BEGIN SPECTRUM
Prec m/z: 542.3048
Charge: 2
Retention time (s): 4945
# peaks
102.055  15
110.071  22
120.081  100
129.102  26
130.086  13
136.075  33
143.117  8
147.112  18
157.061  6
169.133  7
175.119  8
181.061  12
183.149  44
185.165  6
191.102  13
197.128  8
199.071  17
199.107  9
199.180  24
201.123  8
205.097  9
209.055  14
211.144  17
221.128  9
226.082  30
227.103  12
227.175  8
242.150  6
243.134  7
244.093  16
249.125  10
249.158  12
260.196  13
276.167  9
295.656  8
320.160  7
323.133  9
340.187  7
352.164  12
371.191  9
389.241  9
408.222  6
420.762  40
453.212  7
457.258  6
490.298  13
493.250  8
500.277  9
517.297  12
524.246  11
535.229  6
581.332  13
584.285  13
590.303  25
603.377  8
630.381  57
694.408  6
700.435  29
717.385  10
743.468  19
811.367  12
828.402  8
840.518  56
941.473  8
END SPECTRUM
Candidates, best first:
  ENPILQELK - 99%
Elemental formula: C48H82N12O16
Calculated mass: 1082.5972 Da
Precursor error: -2.0 ppm
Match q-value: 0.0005
Precursor neutral mass: 1082.595 Da
Order not shown by the fragments: E1-N2
Peaks accounted for:
| m/z | ion |
|---|---|
| 102.055 | a1+ |
| 129.102 | y1-H2O+ |
| 130.086 | y1-NH3+ |
| 147.112 | y1+ |
| 226.082 | b2-H2O+ |
| 244.093 | b2+ |
| 260.196 | y2+ |
| 323.133 | b3-H2O+ |
| 371.191 | int(LQE) |
| 389.241 | y3+ |
| 420.762 | y7++ |
| 517.297 | y4+ |
| 581.332 | int(PILQE) |
| 630.381 | y5+ |
| 694.408 | int(PILQEL) |
| 743.468 | y6+ |
| 840.518 | y7+ |

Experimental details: enzyme=trypsin. Fragmentation mode: HCD.